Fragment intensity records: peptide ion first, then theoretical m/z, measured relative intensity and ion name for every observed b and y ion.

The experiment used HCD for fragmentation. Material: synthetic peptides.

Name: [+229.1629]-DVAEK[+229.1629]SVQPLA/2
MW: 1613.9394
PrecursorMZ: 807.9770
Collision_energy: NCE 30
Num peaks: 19
203.14 30 y(2)
300.19 160 y(3)
345.20 60 b(1)
428.25 30 y(4)
444.27 30 b(2)
501.31 30 b(5)²⁺
515.30 20 b(3)
544.82 60 b(6)²⁺
594.36 180 b(7)²⁺
658.38 999 b(8)²⁺
706.91 80 b(9)²⁺
763.45 300 b(10)²⁺
971.61 20 y(7)
1001.60 10 b(5)
1088.64 20 b(6)
1171.69 10 y(9)
1187.70 30 b(7)
1270.76 10 y(10)
1315.76 70 b(8)

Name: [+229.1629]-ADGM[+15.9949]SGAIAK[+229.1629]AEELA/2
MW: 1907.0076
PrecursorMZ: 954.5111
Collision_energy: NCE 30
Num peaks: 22
301.21 230 b(1)
416.23 999 b(2)
473.26 70 b(3)
620.29 100 b(4)
688.88 360 b(10)²⁺
707.32 40 b(5)
724.40 250 b(11)²⁺
764.34 30 b(6)
788.92 390 b(12)²⁺
835.38 110 b(7)
853.45 889 b(13)²⁺
889.52 190 y(6)
909.99 769 b(14)²⁺
948.47 170 b(8)
960.56 300 y(7)
1019.50 70 b(9)
1073.64 110 y(8)
1144.68 60 y(9)
1201.70 190 y(10)
1288.73 100 y(11)
1492.79 120 y(13)
1607.81 50 y(14)

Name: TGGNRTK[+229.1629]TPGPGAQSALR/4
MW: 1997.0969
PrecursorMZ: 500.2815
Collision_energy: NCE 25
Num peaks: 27
159.08 92 b(2)
175.12 92 y(1)
223.64 53 y(4)²⁺
287.67 92 y(5)²⁺
288.20 79 y(2)
349.20 79 b(8)³⁺
359.24 197 y(3)
400.22 276 y(8)²⁺
400.56 92 b(10)³⁺
432.91 39 b(11)³⁺
446.27 999 y(4)
451.92 158 b(12)³⁺
472.78 53 b(7)²⁺
475.60 223 b(13)³⁺
477.26 158 y(10)²⁺
518.28 92 b(14)³⁺
523.30 408 b(8)²⁺
574.33 473 y(5)
600.34 736 b(10)²⁺
608.67 79 b(17)³⁺
645.37 118 y(6)
677.38 250 b(12)²⁺
702.39 210 y(7)
712.89 342 b(13)²⁺
776.92 39 b(14)²⁺
799.44 39 y(8)
856.46 39 y(9)